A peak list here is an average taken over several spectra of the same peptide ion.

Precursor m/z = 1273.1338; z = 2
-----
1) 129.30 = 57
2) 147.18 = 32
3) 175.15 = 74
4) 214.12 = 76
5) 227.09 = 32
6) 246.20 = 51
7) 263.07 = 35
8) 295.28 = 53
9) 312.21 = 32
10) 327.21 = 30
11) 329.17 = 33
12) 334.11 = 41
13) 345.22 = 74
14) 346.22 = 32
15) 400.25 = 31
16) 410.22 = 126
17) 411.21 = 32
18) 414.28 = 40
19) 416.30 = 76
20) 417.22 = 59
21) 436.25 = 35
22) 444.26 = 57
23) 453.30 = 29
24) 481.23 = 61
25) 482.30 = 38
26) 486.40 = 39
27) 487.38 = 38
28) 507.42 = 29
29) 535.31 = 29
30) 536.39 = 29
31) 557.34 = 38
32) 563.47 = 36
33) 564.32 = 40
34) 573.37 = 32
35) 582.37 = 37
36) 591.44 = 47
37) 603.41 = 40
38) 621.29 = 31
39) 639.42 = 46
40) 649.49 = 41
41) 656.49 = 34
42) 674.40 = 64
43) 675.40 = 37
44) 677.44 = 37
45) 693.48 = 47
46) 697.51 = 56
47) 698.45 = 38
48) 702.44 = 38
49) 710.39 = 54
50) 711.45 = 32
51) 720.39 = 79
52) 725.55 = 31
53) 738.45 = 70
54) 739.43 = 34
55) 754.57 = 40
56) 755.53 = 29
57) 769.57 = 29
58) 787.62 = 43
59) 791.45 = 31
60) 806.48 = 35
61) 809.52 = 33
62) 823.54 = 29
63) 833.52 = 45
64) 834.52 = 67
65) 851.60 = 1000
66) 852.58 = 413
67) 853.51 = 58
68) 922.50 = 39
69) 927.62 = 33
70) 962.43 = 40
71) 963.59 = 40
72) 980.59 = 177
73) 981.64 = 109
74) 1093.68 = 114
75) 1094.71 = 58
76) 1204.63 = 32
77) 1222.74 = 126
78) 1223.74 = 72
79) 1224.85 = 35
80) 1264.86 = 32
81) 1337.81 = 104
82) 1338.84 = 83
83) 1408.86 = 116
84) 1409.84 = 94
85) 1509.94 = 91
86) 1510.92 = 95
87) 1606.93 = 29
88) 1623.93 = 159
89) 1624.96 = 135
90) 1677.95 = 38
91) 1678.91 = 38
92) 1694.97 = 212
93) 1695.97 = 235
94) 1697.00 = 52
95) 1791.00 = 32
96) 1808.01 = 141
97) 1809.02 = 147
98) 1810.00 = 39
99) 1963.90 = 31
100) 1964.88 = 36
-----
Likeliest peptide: FM[+15.9949]DATGVIANTADELEPGPLAAVAR
How sure: 99%
Other contenders: none
Modifications: oxidation on M2
Formula: C110H177N29O38S
Monoisotopic mass: 2544.2530 Da
Matched intensity: 70%
Interpreted peaks:
175.15 y1
246.20 y2
295.28 b2
327.21 y3-H2O
345.22 y3
410.22 b3
411.21 b3 isotope
416.30 y4
453.30 a4
481.23 b4
487.38 y5
564.32 b5-H2O
621.29 b6-H2O
639.42 b6
697.51 y7
710.39 a7
720.39 b7-H2O
738.45 b7
739.43 b7 isotope
754.57 y8
823.54 a8
833.52 b8-H2O
851.60 y9
852.58 y9 isotope
922.50 b9
963.59 y10-NH3
980.59 y10
981.64 y10 isotope
1093.68 y11
1094.71 y11 isotope
1222.74 y12
1223.74 y12 isotope
1337.81 y13
1338.84 y13 isotope
1408.86 y14
1409.84 y14 isotope
1509.94 y15
1510.92 y15 isotope
1606.93 y16-NH3
1623.93 y16
1624.96 y16 isotope
1694.97 y17
1695.97 y17 isotope
1791.00 y18-NH3
1808.01 y18
1809.02 y18 isotope

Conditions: The sample analysed here came from Zea mays. Peptides were fragmented with HCD. Fragment tolerance: 0.5 m/z.